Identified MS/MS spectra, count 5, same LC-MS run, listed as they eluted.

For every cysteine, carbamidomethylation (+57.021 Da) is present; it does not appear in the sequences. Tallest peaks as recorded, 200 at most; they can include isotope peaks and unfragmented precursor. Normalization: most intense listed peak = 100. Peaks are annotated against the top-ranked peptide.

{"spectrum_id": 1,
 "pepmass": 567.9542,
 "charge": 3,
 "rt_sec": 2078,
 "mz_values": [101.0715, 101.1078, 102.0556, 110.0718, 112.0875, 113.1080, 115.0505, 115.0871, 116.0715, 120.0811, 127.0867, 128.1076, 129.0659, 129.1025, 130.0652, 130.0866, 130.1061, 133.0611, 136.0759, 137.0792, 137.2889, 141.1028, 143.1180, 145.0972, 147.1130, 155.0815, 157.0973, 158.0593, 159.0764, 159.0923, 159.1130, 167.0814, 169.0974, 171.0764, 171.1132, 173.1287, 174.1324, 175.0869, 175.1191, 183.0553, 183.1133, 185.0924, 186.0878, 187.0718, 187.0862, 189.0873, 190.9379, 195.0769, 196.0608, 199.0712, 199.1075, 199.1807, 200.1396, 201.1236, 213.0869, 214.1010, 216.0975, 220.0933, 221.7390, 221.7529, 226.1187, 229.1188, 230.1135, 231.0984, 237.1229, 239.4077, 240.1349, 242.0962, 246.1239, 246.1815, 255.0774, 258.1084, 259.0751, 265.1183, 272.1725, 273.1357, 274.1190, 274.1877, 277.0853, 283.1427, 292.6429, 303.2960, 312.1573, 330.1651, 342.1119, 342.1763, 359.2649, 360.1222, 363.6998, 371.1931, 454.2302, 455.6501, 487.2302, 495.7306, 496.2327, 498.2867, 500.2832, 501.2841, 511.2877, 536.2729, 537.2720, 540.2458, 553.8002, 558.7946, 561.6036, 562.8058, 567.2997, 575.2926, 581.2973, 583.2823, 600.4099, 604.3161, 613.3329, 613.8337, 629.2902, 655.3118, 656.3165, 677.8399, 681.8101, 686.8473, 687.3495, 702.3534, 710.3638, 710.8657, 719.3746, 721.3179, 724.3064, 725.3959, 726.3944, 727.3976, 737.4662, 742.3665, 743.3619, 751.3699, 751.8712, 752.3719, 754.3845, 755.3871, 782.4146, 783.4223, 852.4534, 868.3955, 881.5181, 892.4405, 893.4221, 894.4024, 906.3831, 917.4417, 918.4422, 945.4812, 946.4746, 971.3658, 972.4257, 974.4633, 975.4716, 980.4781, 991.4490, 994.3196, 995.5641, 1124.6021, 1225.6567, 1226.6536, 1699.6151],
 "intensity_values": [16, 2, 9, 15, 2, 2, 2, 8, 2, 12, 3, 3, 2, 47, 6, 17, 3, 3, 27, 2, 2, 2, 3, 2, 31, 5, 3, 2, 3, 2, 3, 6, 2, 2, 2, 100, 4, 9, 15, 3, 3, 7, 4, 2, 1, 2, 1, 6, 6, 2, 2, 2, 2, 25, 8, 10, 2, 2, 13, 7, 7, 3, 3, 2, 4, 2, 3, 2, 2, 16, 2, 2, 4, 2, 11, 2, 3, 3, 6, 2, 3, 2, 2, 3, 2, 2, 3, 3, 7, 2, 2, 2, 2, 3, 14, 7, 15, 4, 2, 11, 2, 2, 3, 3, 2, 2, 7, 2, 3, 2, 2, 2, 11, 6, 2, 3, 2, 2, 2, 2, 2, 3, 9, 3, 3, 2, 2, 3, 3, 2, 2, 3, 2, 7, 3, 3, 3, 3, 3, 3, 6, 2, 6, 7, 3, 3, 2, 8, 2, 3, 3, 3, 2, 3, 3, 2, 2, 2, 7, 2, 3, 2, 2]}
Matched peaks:
147.1130 y1 +K
246.1815 y2 +V
359.2649 y3 +I
600.4099 y5 +QL
737.4662 y6 +H
881.5181 y8 +GS
995.5641 y9 +N
498.2867 y9 2+
1124.6021 y10 +E
562.8058 y10 2+
1225.6567 y11 +T
613.3329 y11 2+
686.8473 y12 2+ +M(ox)
751.3699 y13 2+ +E
201.1236 b2 +TV
330.1651 b3 +E
129.1025 y1-H2O
130.0866 y1-NH3
553.8002 y10-H2O 2+
677.8399 y12-H2O 2+
719.3746 y13-CH4SO 2+
742.3665 y13-H2O 2+
183.1133 b2-H2O
312.1573 b3-H2O
173.1287 a2
101.0715 imm. Q
101.1078 imm. K
102.0556 imm. E
110.0718 imm. H
130.1061 y1-H2O isotope
174.1324 a2 isotope
613.8337 y11 2+ isotope
687.3495 y12 2+ isotope
751.8712 y13 2+ isotope
752.3719 y13 2+ 2nd isotope
1226.6536 y11 isotope
Proposed sequence: TVEM(ox)TENGSHQLIVK
Reliability: 0.99
Could also be: none
Modified residues: oxidation on M4 | Calculated mass: 1700.8403 Da | Precursor error: +0.3 ppm | Matched intensity: 43% | From protein: Rho guanine nucleotide exchange factor 6 (ARHGEF6, Q15052) | Protein's organism: Homo sapiens | Precursor neutral mass: 1700.841 Da | Residues the ladder does not order: T1-V2, G8-S9, Q11-L12

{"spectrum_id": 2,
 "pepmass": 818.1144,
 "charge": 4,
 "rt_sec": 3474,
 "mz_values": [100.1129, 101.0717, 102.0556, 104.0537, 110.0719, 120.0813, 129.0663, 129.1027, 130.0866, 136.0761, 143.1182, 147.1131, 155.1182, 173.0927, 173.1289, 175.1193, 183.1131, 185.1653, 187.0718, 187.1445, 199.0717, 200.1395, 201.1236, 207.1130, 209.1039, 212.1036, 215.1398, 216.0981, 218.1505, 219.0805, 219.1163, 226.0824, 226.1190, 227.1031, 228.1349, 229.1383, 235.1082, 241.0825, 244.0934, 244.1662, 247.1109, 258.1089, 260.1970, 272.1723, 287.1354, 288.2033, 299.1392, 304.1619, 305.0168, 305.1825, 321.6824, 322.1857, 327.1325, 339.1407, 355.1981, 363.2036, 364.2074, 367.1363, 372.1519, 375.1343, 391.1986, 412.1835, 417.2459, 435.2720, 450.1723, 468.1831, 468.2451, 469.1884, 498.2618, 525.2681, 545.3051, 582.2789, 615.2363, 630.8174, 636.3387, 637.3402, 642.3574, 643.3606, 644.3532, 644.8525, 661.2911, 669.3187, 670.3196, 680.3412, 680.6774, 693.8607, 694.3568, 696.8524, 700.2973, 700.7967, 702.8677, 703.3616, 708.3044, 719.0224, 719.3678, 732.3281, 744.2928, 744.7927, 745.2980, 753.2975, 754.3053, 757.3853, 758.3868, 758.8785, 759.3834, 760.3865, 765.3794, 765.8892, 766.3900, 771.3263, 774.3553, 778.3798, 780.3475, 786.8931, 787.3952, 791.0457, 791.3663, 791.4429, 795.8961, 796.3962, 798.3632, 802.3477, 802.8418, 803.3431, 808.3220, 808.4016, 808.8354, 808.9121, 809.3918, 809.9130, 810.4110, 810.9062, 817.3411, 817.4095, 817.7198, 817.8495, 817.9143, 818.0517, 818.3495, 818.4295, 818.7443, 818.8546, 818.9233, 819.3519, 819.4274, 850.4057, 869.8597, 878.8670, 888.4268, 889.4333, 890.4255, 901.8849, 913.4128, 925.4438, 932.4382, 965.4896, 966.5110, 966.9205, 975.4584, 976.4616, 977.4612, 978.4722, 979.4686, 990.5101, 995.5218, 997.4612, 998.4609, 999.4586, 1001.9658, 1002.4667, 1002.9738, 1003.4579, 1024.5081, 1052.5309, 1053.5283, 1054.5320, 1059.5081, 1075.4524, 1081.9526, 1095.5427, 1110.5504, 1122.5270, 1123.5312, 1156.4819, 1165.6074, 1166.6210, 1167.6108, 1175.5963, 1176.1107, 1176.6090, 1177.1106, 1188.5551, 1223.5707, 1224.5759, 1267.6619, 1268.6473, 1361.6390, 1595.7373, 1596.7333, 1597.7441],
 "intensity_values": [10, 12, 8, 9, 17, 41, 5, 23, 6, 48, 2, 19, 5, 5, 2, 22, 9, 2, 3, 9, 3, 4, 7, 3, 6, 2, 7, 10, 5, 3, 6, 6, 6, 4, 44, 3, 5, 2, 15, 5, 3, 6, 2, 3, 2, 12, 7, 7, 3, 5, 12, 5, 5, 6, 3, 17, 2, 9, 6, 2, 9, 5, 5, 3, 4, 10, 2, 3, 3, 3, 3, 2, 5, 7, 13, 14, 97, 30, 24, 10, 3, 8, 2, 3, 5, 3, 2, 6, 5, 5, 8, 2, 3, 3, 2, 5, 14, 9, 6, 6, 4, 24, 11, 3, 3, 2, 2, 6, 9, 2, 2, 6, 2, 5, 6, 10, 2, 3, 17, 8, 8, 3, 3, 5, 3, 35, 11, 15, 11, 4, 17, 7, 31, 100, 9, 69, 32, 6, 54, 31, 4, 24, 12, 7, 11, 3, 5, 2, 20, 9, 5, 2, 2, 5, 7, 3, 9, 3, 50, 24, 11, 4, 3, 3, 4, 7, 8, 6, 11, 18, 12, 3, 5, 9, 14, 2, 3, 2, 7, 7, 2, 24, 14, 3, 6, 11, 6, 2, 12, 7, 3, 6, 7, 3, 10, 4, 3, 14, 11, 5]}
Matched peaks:
175.1193 y1 +R
304.1619 y2 +E
417.2459 y3 +L
545.3051 y4 +Q
642.3574 y5 +P
321.6824 y5 2+
757.3853 y6 +D
888.4268 y7 +M
975.4584 y8 +S
1122.5270 y9 +F
1223.5707 y10 +T
669.3187 y11 2+ +N
129.0663 b2 +AG
228.1349 b3 +V
391.1986 b4 +Y
1059.5081 b10
1188.5551 b11 +E
802.3477 b15 2+
287.1354 y2-NH3
101.0717 a2
200.1395 a3
363.2036 a4
244.0934 internal-DGA
355.1981 internal-PEK
372.1519 internal-QEN
468.2451 internal-PQLE
102.0556 imm. E
104.0537 imm. M
120.0813 imm. F
136.0761 imm. Y
229.1383 b3 isotope
322.1857 y5 2+ isotope
364.2074 a4 isotope
643.3606 y5 isotope
758.3868 y6 isotope
759.3834 y6 2nd isotope
760.3865 y6 3rd isotope
889.4333 y7 isotope
976.4616 y8 isotope
977.4612 y8 2nd isotope
978.4722 y8 3rd isotope
1123.5312 y9 isotope
1224.5759 y10 isotope
Proposed sequence: AGVYPEKDQAENEDGAQENTFSMDPQLER at M+1
Reliability: 0.90
Could also be: none
Modified residues: none | Calculated mass: 3267.4262 Da | Matched intensity: 33% | From protein: Dynamin-2 (DNM2, P50570) | Protein's organism: Homo sapiens | Precursor neutral mass: 3268.428 Da (M+1 peak) | Residues the ladder does not order: A1-G2, P5-A10, N12-G15, A16-E18

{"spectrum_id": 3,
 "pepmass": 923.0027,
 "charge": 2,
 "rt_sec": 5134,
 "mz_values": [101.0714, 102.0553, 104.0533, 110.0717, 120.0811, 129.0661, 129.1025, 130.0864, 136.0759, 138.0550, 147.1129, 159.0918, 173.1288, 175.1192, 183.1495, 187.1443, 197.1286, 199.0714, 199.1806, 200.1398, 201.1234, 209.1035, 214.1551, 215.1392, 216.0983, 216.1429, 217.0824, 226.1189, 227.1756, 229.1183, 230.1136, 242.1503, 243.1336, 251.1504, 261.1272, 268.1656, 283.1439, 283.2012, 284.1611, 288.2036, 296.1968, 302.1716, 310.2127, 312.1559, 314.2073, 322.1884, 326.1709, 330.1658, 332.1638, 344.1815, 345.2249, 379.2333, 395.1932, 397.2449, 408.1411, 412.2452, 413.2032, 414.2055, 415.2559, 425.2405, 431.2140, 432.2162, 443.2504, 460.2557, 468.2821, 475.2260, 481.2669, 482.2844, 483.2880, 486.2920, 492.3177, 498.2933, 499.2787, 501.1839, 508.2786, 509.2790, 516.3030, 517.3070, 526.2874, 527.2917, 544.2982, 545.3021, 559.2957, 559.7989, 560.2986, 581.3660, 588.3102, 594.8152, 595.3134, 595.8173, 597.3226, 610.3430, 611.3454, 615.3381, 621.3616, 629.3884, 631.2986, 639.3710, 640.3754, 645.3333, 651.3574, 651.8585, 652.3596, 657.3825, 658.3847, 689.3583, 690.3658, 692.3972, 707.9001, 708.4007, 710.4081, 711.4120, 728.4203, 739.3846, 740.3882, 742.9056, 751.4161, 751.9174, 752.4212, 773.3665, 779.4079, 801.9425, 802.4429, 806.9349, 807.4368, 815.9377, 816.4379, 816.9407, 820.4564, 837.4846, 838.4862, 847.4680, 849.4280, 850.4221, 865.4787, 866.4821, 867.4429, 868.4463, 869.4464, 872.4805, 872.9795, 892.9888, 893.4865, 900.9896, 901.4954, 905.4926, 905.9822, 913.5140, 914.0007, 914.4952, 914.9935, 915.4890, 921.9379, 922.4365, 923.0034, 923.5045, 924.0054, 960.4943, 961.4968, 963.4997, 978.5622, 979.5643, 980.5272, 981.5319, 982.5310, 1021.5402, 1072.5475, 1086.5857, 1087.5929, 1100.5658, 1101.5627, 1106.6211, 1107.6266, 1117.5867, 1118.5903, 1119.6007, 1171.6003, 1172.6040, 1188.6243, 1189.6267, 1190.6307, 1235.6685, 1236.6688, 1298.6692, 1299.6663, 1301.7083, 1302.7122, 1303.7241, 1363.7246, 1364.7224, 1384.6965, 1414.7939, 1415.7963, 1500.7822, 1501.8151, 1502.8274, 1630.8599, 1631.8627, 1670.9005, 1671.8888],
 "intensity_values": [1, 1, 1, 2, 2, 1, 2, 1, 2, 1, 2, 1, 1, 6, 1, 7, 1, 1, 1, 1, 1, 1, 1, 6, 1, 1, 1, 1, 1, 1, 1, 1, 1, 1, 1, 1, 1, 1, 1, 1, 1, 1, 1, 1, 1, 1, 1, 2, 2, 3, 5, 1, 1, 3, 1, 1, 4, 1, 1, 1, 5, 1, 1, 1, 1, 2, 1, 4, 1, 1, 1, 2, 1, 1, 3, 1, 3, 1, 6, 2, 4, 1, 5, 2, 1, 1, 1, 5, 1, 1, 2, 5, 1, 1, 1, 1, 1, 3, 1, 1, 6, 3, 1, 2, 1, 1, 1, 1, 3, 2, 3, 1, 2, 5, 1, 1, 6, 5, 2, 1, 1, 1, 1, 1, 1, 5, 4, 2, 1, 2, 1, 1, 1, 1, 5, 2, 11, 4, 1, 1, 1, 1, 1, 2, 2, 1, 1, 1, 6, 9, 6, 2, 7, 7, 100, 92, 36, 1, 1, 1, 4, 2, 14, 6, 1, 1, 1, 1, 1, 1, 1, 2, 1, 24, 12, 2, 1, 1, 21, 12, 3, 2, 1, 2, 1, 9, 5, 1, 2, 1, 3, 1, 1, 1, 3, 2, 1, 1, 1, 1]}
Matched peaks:
175.1192 y1 +R
288.2036 y2 +L
345.2249 y3 +G
482.2844 y4 +H
610.3430 y5 +Q
739.3846 y6 +E
867.4429 y7 +Q
980.5272 y8 +L
1117.5867 y9 +H
559.2957 y9 2+
1188.6243 y10 +A
594.8152 y10 2+
1301.7083 y11 +L
651.3574 y11 2+
1414.7939 y12 +L
707.9001 y12 2+
1501.8151 y13 +S
751.4161 y13 2+
1630.8599 y14 +E
815.9377 y14 2+
872.4805 y15 2+ +L
215.1392 b2 +TL
344.1815 b3 +E
431.2140 b4 +S
544.2982 b5 +L
657.3825 b6 +L
728.4203 b7 +A
865.4787 b8 +H
978.5622 b9 +L
1106.6211 b10 +Q
1235.6685 b11 +E
1363.7246 b12 +Q
1500.7822 b13 +H
779.4079 b14 2+ +G
1670.9005 b15 +L
849.4280 y7-H2O
850.4221 y7-NH3
963.4997 y8-NH3
1100.5658 y9-NH3
1171.6003 y10-NH3
742.9056 y13-NH3 2+
806.9349 y14-H2O 2+
197.1286 b2-H2O
326.1709 b3-H2O
413.2032 b4-H2O
526.2874 b5-H2O
639.3710 b6-H2O
710.4081 b7-H2O
847.4680 b8-H2O
187.1443 a2
516.3030 a5
629.3884 a6
837.4846 a8
914.0007 precursor-H2O 2+
914.4952 precursor-NH3 2+
923.0034 precursor 2+
173.1288 internal-SL-CO
199.0714 internal-ES-H2O
199.1806 internal-LL-CO
201.1234 internal-SL
209.1035 internal-AH
214.1551 internal-LQ-CO
217.0824 internal-ES
227.1756 internal-LL
242.1503 internal-LQ
243.1336 internal-LE
251.1504 internal-HL
296.1968 internal-SLL-H2O
312.1559 internal-LES-H2O
314.2073 internal-SLL
322.1884 internal-LAH
330.1658 internal-LES
443.2504 internal-LESL
101.0714 imm. Q
102.0553 imm. E
110.0717 imm. H
216.1429 b2 isotope
414.2055 b4-H2O isotope
432.2162 b4 isotope
483.2880 y4 isotope
517.3070 a5 isotope
527.2917 b5-H2O isotope
545.3021 b5 isotope
559.7989 y9 2+ isotope
560.2986 y9 2+ 2nd isotope
595.3134 y10 2+ isotope
595.8173 y10 2+ 2nd isotope
611.3454 y5 isotope
640.3754 b6-H2O isotope
651.8585 y11 2+ isotope
652.3596 y11 2+ 2nd isotope
658.3847 b6 isotope
708.4007 y12 2+ isotope
711.4120 b7-H2O isotope
740.3882 y6 isotope
751.9174 y13 2+ isotope
752.4212 y13 2+ 2nd isotope
807.4368 y14-H2O 2+ isotope
816.4379 y14 2+ isotope
816.9407 y14 2+ 2nd isotope
838.4862 a8 isotope
866.4821 b8 isotope
868.4463 y7 isotope
869.4464 y7 2nd isotope
872.9795 y15 2+ isotope
914.9935 precursor-NH3 2+ isotope
915.4890 precursor-NH3 2+ 2nd isotope
923.5045 precursor 2+ isotope
924.0054 precursor 2+ 2nd isotope
979.5643 b9 isotope
981.5319 y8 isotope
982.5310 y8 2nd isotope
1101.5627 y9-NH3 isotope
1107.6266 b10 isotope
1118.5903 y9 isotope
1119.6007 y9 2nd isotope
1172.6040 y10-NH3 isotope
1189.6267 y10 isotope
1190.6307 y10 2nd isotope
1236.6688 b11 isotope
1302.7122 y11 isotope
1303.7241 y11 2nd isotope
1364.7224 b12 isotope
1415.7963 y12 isotope
1502.8274 y13 isotope
1631.8627 y14 isotope
Proposed sequence: TLESLLAHLQEQHGLR
Reliability: 0.99
Could also be: none
Modified residues: none | Calculated mass: 1843.9904 Da | Precursor error: +0.2 ppm | Matched intensity: 87% | From protein: Ubiquitin-like modifier-activating enzyme 7 (UBA7, P41226) | Protein's organism: Homo sapiens | Precursor neutral mass: 1843.991 Da | Residues the ladder does not order: none

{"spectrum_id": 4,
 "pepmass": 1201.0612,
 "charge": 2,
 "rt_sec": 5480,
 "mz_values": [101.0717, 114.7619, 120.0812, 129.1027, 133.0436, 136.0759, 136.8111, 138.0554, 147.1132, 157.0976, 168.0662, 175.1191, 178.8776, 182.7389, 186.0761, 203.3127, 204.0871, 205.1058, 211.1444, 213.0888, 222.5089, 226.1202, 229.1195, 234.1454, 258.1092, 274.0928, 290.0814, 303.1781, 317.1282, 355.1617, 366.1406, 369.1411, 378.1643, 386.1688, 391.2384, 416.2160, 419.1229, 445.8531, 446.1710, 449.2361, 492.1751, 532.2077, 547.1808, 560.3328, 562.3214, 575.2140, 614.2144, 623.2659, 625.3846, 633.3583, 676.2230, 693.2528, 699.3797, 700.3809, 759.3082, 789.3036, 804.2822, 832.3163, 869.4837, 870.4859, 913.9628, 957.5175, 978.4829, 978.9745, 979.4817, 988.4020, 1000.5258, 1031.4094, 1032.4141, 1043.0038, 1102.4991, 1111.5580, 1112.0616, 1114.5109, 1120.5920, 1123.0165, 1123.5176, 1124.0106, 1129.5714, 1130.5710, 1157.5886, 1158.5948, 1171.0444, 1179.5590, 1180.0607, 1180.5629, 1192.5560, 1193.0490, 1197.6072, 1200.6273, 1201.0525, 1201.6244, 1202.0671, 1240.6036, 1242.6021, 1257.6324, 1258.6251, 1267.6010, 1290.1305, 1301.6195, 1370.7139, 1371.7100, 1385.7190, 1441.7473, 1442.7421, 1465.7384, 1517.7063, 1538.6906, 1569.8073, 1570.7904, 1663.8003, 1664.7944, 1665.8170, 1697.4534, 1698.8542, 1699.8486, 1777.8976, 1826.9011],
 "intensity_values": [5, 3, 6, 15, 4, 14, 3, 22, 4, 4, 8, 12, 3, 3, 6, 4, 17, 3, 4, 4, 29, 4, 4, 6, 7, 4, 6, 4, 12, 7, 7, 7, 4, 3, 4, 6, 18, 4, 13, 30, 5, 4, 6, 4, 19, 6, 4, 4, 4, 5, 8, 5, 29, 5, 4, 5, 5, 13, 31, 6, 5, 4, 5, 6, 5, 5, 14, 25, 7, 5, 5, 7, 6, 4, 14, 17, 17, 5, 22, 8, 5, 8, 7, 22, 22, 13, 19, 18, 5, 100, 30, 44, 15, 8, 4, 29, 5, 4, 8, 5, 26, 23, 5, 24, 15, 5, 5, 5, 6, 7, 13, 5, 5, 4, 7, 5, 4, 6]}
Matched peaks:
147.1132 y1 +K
234.1454 y2 +S
449.2361 y4 +SQ
562.3214 y5 +L
699.3797 y6 +H
869.4837 y8 +GL
1000.5258 y9 +M
1129.5714 y10 +E
1257.6324 y11 +Q
1370.7139 y12 +L
1441.7473 y13 +A
1569.8073 y14 +Q
1698.8542 y15 +E
1826.9011 y16 +Q
913.9628 y16 2+
978.4829 y17 2+ +E
1043.0038 y18 2+ +E
1123.0165 y19 2+ +C
157.0976 b1 +(carb)-I
317.1282 b2 +C
446.1710 b3 +E
575.2140 b4 +E
832.3163 b6 +QE
1031.4094 b8 +QA
1111.5580 y10-H2O
1240.6036 y11-NH3
1114.5109 y19-NH3 2+
129.1027 a1
1192.5560 precursor-NH3 2+
258.1092 internal-EQ
290.0814 internal-CE
386.1688 internal-QEQ
416.2160 internal-LSQS
419.1229 internal-CEE
547.1808 internal-CEEQ
101.0717 imm. Q
133.0436 imm. C(cam)
700.3809 y6 isotope
870.4859 y8 isotope
1032.4141 b8 isotope
1123.5176 y19 2+ isotope
1124.0106 y19 2+ 2nd isotope
1130.5710 y10 isotope
1193.0490 precursor-NH3 2+ isotope
1258.6251 y11 isotope
1371.7100 y12 isotope
1442.7421 y13 isotope
1699.8486 y15 isotope
Proposed sequence: (carb)-ICEEQEQALQEMGLHLSQSK
Reliability: 0.99
Could also be: none
Modified residues: carbamylation on the N-terminus | Calculated mass: 2400.1050 Da | Precursor error: +1.2 ppm | Matched intensity: 47% | From protein: RUN and FYVE domain-containing protein 1 (RUFY1, Q96T51) | Protein's organism: Homo sapiens | Precursor neutral mass: 2400.108 Da | Residues the ladder does not order: G13-L14, S17-Q18

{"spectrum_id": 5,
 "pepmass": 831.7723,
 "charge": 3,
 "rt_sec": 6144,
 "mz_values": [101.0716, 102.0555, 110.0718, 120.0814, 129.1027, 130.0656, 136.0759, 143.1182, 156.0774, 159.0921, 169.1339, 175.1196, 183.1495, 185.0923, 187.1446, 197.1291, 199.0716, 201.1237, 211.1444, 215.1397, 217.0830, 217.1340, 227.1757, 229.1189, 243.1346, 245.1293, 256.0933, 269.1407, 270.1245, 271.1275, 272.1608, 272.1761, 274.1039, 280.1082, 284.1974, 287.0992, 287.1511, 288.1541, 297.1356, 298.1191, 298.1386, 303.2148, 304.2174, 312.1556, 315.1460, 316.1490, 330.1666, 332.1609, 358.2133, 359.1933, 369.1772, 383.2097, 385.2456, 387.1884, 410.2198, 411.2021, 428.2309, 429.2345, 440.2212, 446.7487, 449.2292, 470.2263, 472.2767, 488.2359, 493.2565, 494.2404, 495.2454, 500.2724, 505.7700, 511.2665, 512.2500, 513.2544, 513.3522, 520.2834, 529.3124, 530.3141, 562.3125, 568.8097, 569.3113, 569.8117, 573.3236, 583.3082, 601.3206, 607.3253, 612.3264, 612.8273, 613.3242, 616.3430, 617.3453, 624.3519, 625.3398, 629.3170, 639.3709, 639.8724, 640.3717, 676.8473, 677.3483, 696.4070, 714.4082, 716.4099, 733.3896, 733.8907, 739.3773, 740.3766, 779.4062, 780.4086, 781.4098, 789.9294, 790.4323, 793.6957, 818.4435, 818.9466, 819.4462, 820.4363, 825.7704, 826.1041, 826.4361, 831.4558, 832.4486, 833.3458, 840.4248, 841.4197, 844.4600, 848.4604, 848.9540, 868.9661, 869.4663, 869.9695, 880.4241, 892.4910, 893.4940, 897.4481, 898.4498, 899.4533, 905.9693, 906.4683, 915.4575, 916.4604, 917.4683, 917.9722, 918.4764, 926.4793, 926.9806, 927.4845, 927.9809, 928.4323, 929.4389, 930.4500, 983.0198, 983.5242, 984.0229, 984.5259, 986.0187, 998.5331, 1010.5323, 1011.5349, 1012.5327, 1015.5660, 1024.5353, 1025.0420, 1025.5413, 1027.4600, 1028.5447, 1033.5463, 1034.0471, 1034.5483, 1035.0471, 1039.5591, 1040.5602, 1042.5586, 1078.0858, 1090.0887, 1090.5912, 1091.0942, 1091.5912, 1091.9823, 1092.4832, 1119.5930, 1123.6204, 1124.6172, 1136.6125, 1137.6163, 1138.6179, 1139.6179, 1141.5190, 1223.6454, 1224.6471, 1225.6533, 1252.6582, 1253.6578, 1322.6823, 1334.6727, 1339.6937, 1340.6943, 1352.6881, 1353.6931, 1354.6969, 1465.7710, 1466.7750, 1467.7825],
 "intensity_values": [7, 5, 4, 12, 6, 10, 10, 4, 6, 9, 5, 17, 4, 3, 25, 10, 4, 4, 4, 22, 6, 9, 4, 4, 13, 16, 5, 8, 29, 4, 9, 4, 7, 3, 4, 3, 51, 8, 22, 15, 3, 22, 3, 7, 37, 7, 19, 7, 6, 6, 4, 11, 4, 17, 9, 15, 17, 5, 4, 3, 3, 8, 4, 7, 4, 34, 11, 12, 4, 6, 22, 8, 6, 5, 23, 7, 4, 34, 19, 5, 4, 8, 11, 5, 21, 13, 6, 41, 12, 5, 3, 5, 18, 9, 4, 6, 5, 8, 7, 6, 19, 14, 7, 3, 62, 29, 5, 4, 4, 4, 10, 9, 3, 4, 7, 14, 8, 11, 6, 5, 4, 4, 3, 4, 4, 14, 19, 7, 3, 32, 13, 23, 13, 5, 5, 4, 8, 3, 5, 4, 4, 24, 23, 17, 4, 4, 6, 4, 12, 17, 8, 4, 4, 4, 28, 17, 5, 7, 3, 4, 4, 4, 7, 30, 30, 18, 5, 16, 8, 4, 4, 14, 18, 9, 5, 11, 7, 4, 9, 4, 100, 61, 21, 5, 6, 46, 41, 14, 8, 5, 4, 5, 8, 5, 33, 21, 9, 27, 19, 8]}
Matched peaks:
175.1196 y1 +R
303.2148 y2 +K
529.3124 y4 +PE
616.3430 y5 +S
779.4062 y6 +Y
892.4910 y7 +I
446.7487 y7 2+
1039.5591 y8 +F
520.2834 y8 2+
1136.6125 y9 +P
568.8097 y9 2+
1223.6454 y10 +S
612.3264 y10 2+
1352.6881 y11 +E
676.8473 y11 2+
1465.7710 y12 +L
733.3896 y12 2+
789.9294 y13 2+ +I
818.4435 y14 2+ +G
868.9661 y15 2+ +T
926.4793 y16 2+ +D
983.0198 y17 2+ +L
1033.5463 y18 2+ +T
1090.0887 y19 2+ +I
315.1460 b2 +QW
428.2309 b3 +I
915.4575 b8
1028.5447 b9 +I
1119.5930 y9-NH3
1334.6727 y11-H2O
917.4683 y16-H2O 2+
1024.5353 y18-H2O 2+
297.1356 b2-H2O
298.1191 b2-NH3
410.2198 b3-H2O
411.2021 b3-NH3
511.2665 b4-H2O
512.2500 b4-NH3
624.3519 b5-H2O
625.3398 b5-NH3
739.3773 b6-H2O
840.4248 b7-H2O
897.4481 b8-H2O
1010.5323 b9-H2O
1123.6204 b10-H2O
1252.6582 b11-H2O
1339.6937 b12-H2O
101.0716 a1
287.1511 a2
825.7704 precursor-H2O 3+
826.1041 precursor-NH3 3+
185.0923 internal-SP
187.1446 internal-IT-CO
197.1291 internal-IT-H2O
199.0716 internal-DT-H2O
201.1237 internal-LD-CO
215.1397 internal-IT
217.0830 internal-DT
217.1340 internal-PF-CO
227.1757 internal-IL
229.1189 internal-LD
243.1346 internal-LE
245.1293 internal-PF
256.0933 internal-DTG-H2O
272.1608 internal-TGI
274.1039 internal-DTG
284.1974 internal-GIL
312.1556 internal-TLD-H2O
330.1666 internal-TLD
332.1609 internal-SPF
358.2133 internal-PFI
385.2456 internal-TGIL
387.1884 internal-LDTG
102.0555 imm. E
120.0814 imm. F
136.0759 imm. Y
159.0921 imm. W
288.1541 a2 isotope
298.1386 b2-H2O isotope
304.2174 y2 isotope
316.1490 b2 isotope
429.2345 b3 isotope
513.2544 b4-NH3 isotope
530.3141 y4 isotope
569.3113 y9 2+ isotope
569.8117 y9 2+ 2nd isotope
612.8273 y10 2+ isotope
613.3242 y10 2+ 2nd isotope
617.3453 y5 isotope
677.3483 y11 2+ isotope
733.8907 y12 2+ isotope
740.3766 b6-H2O isotope
780.4086 y6 isotope
781.4098 y6 2nd isotope
790.4323 y13 2+ isotope
818.9466 y14 2+ isotope
819.4462 y14 2+ 2nd isotope
826.4361 precursor-NH3 3+ isotope
869.4663 y15 2+ isotope
869.9695 y15 2+ 2nd isotope
893.4940 y7 isotope
898.4498 b8-H2O isotope
899.4533 b8-H2O 2nd isotope
916.4604 b8 isotope
917.9722 y16-H2O 2+ isotope
918.4764 y16-H2O 2+ 2nd isotope
926.9806 y16 2+ isotope
927.4845 y16 2+ 2nd isotope
927.9809 y16 2+ 3rd isotope
983.5242 y17 2+ isotope
984.0229 y17 2+ 2nd isotope
984.5259 y17 2+ 3rd isotope
1011.5349 b9-H2O isotope
1012.5327 b9-H2O 2nd isotope
1025.0420 y18-H2O 2+ isotope
1025.5413 y18-H2O 2+ 2nd isotope
1034.0471 y18 2+ isotope
1034.5483 y18 2+ 2nd isotope
1035.0471 y18 2+ 3rd isotope
1040.5602 y8 isotope
1090.5912 y19 2+ isotope
1091.0942 y19 2+ 2nd isotope
1091.5912 y19 2+ 3rd isotope
1124.6172 b10-H2O isotope
1137.6163 y9 isotope
1138.6179 y9 2nd isotope
1139.6179 y9 3rd isotope
1224.6471 y10 isotope
1225.6533 y10 2nd isotope
1253.6578 b11-H2O isotope
1340.6943 b12-H2O isotope
1353.6931 y11 isotope
1354.6969 y11 2nd isotope
1466.7750 y12 isotope
1467.7825 y12 2nd isotope
Proposed sequence: QWITLDTGILESPFIYSPEKR
Reliability: 0.99
Could also be: none
Modified residues: none | Calculated mass: 2492.2951 Da | Precursor error: -0.0 ppm | Matched intensity: 81% | From protein: Rhomboid-related protein 2 (RHBDL2, Q9NX52) | Protein's organism: Homo sapiens | Precursor neutral mass: 2492.295 Da | Residues the ladder does not order: Q1-W2, P18-E19

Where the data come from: Sample source (organism): Homo sapiens. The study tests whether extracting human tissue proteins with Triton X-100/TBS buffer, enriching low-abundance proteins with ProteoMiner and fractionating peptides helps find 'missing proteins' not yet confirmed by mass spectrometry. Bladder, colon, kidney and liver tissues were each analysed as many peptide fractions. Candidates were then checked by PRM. The sample: material: bladder tissue; method: LC-MS/MS, Q Exactive HF. enzyme=trypsin. For these spectra the fragmentation method was HCD.